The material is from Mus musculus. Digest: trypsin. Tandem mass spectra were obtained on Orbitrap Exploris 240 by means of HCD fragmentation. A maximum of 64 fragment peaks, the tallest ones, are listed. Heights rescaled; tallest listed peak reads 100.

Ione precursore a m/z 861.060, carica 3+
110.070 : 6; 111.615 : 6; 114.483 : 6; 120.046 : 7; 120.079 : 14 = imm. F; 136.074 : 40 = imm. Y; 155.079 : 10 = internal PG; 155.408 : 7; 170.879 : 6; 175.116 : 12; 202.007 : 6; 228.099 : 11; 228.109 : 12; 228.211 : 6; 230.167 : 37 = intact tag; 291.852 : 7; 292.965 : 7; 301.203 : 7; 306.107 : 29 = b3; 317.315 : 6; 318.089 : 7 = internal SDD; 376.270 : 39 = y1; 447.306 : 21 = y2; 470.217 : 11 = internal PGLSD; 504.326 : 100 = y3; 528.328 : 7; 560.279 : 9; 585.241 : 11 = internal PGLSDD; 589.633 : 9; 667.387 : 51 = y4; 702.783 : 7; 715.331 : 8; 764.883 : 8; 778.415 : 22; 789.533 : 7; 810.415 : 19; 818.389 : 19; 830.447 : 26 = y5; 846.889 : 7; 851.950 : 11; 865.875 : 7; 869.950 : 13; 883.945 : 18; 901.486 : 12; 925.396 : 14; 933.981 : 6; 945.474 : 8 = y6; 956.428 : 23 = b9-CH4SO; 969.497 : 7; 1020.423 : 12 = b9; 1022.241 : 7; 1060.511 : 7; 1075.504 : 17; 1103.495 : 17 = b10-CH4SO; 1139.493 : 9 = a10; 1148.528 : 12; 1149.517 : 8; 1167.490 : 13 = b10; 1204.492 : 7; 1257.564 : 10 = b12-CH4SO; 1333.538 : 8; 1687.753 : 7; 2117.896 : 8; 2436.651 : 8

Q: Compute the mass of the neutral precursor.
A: 2580.158 Da [(m/z − 1.00728) × 3].

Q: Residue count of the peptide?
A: 21 residues.

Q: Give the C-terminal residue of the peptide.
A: Lysine [K].

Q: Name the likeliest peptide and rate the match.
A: TGM[+15.9949]IESNRDFPGLSDDYYGAK[+229.1629] [high, 99%]

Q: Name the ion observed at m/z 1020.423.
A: The ion b9 gives the peak at m/z 1020.423; it corresponds to the first 9 residues (TGMIESNRD), charge 1+.